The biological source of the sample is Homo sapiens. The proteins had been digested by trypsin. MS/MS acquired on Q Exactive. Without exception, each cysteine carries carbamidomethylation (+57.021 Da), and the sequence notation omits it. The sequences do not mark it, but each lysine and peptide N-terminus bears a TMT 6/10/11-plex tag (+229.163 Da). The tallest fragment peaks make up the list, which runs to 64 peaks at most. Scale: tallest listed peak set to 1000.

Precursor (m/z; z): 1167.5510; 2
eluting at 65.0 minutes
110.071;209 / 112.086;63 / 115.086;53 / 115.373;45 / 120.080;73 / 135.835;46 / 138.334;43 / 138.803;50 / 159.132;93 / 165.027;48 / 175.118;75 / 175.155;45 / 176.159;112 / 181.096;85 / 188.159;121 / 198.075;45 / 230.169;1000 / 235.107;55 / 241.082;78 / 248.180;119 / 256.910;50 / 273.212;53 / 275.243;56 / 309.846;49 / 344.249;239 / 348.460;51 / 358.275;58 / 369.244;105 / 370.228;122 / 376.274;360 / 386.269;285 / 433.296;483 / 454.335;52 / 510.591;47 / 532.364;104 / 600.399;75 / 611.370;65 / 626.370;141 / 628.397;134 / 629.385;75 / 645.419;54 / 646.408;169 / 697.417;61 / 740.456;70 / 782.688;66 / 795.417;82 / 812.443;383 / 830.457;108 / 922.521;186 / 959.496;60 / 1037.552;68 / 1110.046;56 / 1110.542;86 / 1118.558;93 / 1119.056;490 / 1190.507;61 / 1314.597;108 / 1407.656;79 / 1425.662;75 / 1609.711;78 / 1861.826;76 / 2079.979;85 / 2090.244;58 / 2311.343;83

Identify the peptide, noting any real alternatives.
RIES(+79.97)DEEEDFENVGK
Confidence in the match: high, 99%

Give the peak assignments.
112.086 immonium R-NH3 | 120.080 immonium F | 230.169 tag ion | 358.275 a1 | 376.274 y1 | 386.269 b1 | 433.296 y2 | 532.364 y3 | 600.399 a3 | 611.370 b3-NH3 | 628.397 b3 | 629.385 y4-NH3 | 646.408 y4 | 697.417 b4-H3PO4 | 812.443 b5-H3PO4 | 922.521 y6 | 1037.552 y7 | 1118.558 parent-H3PO4(2+) | 1314.597 b9-H3PO4 | 1407.656 y10-NH3

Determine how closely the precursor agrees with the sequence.
theoretical_mz=1167.5488; error=+1.9 ppm.